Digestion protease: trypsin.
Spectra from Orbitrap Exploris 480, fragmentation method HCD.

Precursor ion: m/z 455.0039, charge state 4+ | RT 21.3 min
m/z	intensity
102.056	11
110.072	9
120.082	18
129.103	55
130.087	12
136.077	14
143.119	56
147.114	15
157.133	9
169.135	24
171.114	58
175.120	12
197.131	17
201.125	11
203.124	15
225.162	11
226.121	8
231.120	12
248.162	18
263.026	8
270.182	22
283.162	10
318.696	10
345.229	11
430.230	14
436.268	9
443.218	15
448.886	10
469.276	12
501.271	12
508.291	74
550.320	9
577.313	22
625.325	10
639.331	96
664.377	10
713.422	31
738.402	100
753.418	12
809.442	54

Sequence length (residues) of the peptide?
Residue count: 16.

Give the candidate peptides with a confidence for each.
1. GKHIEVTDALKDYVTK | 0.99

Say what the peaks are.
* 102.056 = imm(E)
* 110.072 = imm(H)
* 129.103 = y1-H2O
* 130.087 = y1-NH3
* 136.077 = imm(Y)
* 147.114 = y1
* 248.162 = y2
* 283.162 = b5++
* 436.268 = b4
* 469.276 = y8++
* 577.313 = y10++
* 625.325 = y5
* 664.377 = b6
* 753.418 = y6

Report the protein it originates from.
Ribosome hibernation promoting factor (hpf, A0A8S0XUT2), residues 7 to 22.